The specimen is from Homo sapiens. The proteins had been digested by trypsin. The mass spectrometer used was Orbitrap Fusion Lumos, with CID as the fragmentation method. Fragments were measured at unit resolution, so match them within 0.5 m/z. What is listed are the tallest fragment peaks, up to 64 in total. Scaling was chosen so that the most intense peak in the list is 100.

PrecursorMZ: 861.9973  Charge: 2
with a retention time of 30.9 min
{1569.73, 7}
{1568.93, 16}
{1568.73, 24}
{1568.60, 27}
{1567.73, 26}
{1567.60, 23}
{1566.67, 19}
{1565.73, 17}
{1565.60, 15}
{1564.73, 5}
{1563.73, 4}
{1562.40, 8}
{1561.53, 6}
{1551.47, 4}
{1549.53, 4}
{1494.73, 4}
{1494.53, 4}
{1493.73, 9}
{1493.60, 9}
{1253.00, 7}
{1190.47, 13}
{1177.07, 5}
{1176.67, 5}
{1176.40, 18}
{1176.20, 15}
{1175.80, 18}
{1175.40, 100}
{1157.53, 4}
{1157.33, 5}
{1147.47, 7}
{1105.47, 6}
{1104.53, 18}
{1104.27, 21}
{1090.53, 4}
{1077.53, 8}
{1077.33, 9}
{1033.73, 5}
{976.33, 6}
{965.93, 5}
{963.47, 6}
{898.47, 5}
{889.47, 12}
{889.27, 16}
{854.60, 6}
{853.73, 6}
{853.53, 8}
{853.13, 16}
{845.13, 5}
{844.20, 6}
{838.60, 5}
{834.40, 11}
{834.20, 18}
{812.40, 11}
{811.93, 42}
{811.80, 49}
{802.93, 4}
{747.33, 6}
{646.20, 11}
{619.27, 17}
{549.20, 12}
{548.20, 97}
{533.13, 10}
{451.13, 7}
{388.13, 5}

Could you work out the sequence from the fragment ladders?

Precursor record: m/z 861.9973 | charge 2+ | neutral mass 1721.980 Da.

y ladder from the C-terminus, baseline water + proton = 19.018:
y1 451.13: +432.11 = K(+304.21)
y2 548.20: +97.07 = P
y3 619.27: +71.07 = A
y4 747.33: +128.06 = Q
y5 834.20: +86.87 = S
y6 963.47: +129.27 = E
y7 1077.33: +113.86 = N
y8 1190.47: +113.14 = L/I
Last y ion to whole peptide (MH+): 532.52 = a gap (could be D + L/I, or E + V, or M + P, or N + N, after taking off the terminal +304.21, in either order)

The b ladder begins at 1.007 (a proton) and is read from the N-terminus:
b? 533.13: +532.12 = a gap (could be D + L/I, or E + V, or M + P, or N + N, after taking off the terminal +304.21, in either order)
b? 646.20: +113.07 = L/I
b? 889.27: +243.07 = a gap (could be D + Q, or E + N, or G + W, or R + S, in either order)
b? 976.33: +87.06 = S
b? 1104.27: +127.94 = Q
b? 1175.40: +71.13 = A
End of the b ladder to MH+ - H2O: 529.58 = a gap (could be K(+304.21) + P, in either order)

The steps fix [532.12]LNESQAPK[TMTpro], where a mass stands for residues that they leave open. Leu and Ile weigh the same, so both are written L.

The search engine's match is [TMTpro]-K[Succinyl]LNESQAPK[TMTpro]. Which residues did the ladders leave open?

The gap of 532.12 is [TMTpro]-K[Succinyl], calculated 532.318.
Whole peptide: calculated 1721.981 Da, measured 1721.980.

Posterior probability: 90%
Matched peaks:
y1 451.13
y2 548.20
y3 619.27
y4 747.33
y5 834.20
y6 963.47
y7 1077.33
y8 1190.47
b1 533.13
b2 646.20
b4 889.27
b5 976.33
b6 1104.27
b7 1175.40
b7-H2O 1157.33
a7 1147.47
prec-H2O²⁺ 853.13
y2 iso1 549.20